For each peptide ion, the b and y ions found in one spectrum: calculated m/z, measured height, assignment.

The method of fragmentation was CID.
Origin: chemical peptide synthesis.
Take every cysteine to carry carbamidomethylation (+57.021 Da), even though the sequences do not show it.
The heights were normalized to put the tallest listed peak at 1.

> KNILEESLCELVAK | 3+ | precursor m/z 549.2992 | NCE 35
215.655 (rel. int. 0.020) = y4++
218.150 (rel. int. 0.130) = y2
243.145 (rel. int. 0.030) = b2
299.682 (rel. int. 0.020) = b5++
317.218 (rel. int. 0.170) = y3
356.229 (rel. int. 0.070) = b3
360.191 (rel. int. 0.260) = y6++
364.203 (rel. int. 0.040) = b6++
407.719 (rel. int. 0.090) = b7++
416.733 (rel. int. 0.370) = y7++
430.302 (rel. int. 0.110) = y4
460.250 (rel. int. 0.150) = y8++
464.261 (rel. int. 0.420) = b8++
469.313 (rel. int. 0.080) = b4
524.771 (rel. int. 0.060) = y9++
559.345 (rel. int. 0.240) = y5
589.292 (rel. int. 0.040) = y10++
598.356 (rel. int. 0.080) = b5
608.798 (rel. int. 0.100) = b10++
645.834 (rel. int. 0.130) = y11++
665.340 (rel. int. 0.260) = b11++
702.376 (rel. int. 0.030) = y12++
714.874 (rel. int. 0.540) = b12++
719.376 (rel. int. 1.000) = y6
727.398 (rel. int. 0.150) = b6
750.392 (rel. int. 0.240) = b13++
814.430 (rel. int. 0.190) = b7
832.460 (rel. int. 0.090) = y7
919.492 (rel. int. 0.040) = y8
927.515 (rel. int. 0.110) = b8

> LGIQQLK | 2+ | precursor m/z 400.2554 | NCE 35
147.113 (rel. int. 0.160) = y1
171.113 (rel. int. 0.270) = b2
260.197 (rel. int. 0.120) = y2
284.197 (rel. int. 0.140) = b3
315.203 (rel. int. 0.660) = y5++
343.713 (rel. int. 0.140) = y6++
388.255 (rel. int. 0.310) = y3
412.255 (rel. int. 0.080) = b4
516.314 (rel. int. 0.840) = y4
540.314 (rel. int. 0.100) = b5
629.398 (rel. int. 0.650) = y5
653.398 (rel. int. 0.200) = b6
686.420 (rel. int. 1.000) = y6

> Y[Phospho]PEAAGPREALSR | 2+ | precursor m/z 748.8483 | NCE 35
262.151 (rel. int. 0.080) = y2
341.090 (rel. int. 0.120) = b2
366.212 (rel. int. 0.010) = y6++
375.235 (rel. int. 0.100) = y3
414.738 (rel. int. 0.030) = y7++
443.249 (rel. int. 0.360) = y8++
446.272 (rel. int. 0.280) = y4
461.695 (rel. int. 0.020) = b8++
470.132 (rel. int. 0.080) = b3
478.767 (rel. int. 0.590) = y9++
514.286 (rel. int. 1.000) = y10++
526.216 (rel. int. 0.010) = b9++
541.169 (rel. int. 0.110) = b4
561.734 (rel. int. 0.060) = b10++
575.315 (rel. int. 0.160) = y5
578.807 (rel. int. 0.910) = y11++
612.207 (rel. int. 0.180) = b5
618.276 (rel. int. 0.090) = b11++
627.333 (rel. int. 0.390) = y12++
669.228 (rel. int. 0.150) = b6
731.416 (rel. int. 0.930) = y6
766.281 (rel. int. 0.030) = b7
828.469 (rel. int. 0.130) = y7
885.490 (rel. int. 0.270) = y8
922.382 (rel. int. 0.120) = b8
956.527 (rel. int. 0.050) = y9
1027.564 (rel. int. 0.010) = y10
1051.424 (rel. int. 0.220) = b9
1122.462 (rel. int. 0.140) = b10
1156.607 (rel. int. 0.020) = y11
1235.546 (rel. int. 0.190) = b11
1253.660 (rel. int. 0.020) = y12
1322.578 (rel. int. 0.020) = b12

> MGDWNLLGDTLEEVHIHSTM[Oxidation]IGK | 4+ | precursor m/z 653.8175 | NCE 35
304.096 (rel. int. 0.020) = b3
395.200 (rel. int. 0.010) = y7++
451.742 (rel. int. 0.010) = y8++
490.175 (rel. int. 0.020) = b4
503.929 (rel. int. 0.050) = y13+++
520.271 (rel. int. 0.040) = y9++
537.612 (rel. int. 0.060) = y14+++
565.301 (rel. int. 0.020) = y5
569.805 (rel. int. 0.090) = y10++
575.954 (rel. int. 0.070) = y15+++
594.961 (rel. int. 0.170) = y16+++
604.218 (rel. int. 0.090) = b5
632.656 (rel. int. 0.220) = y17+++
634.327 (rel. int. 0.160) = y11++
670.351 (rel. int. 0.030) = y18+++
683.323 (rel. int. 0.020) = b18+++
698.848 (rel. int. 0.490) = y12++
708.365 (rel. int. 0.030) = y19+++
717.302 (rel. int. 0.280) = b6
755.390 (rel. int. 0.240) = y13++
766.017 (rel. int. 0.010) = b20+++
770.391 (rel. int. 0.050) = y20+++
789.392 (rel. int. 0.020) = y7
803.712 (rel. int. 0.020) = b21+++
805.914 (rel. int. 0.130) = y14++
808.734 (rel. int. 0.030) = y21+++
822.719 (rel. int. 0.020) = b22+++
827.741 (rel. int. 0.290) = y22+++
830.387 (rel. int. 0.080) = b7
855.893 (rel. int. 0.010) = b15++
863.427 (rel. int. 0.120) = y15++
887.408 (rel. int. 0.020) = b8
891.938 (rel. int. 1.000) = y16++
948.480 (rel. int. 0.200) = y17++
1002.435 (rel. int. 0.030) = b9
1005.022 (rel. int. 0.020) = y18++
1039.535 (rel. int. 0.010) = y9
1062.044 (rel. int. 0.010) = y19++
1103.483 (rel. int. 0.040) = b10

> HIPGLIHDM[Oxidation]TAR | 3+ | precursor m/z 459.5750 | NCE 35
251.150 (rel. int. 0.150) = b2
373.666 (rel. int. 0.020) = y6++
384.729 (rel. int. 0.010) = b7++
430.208 (rel. int. 0.010) = y7++
442.243 (rel. int. 0.020) = b8++
494.239 (rel. int. 0.010) = y4
518.309 (rel. int. 0.020) = b5
563.787 (rel. int. 1.000) = y10++
609.266 (rel. int. 0.020) = y5
620.329 (rel. int. 0.040) = y11++
631.393 (rel. int. 0.020) = b6
746.325 (rel. int. 0.030) = y6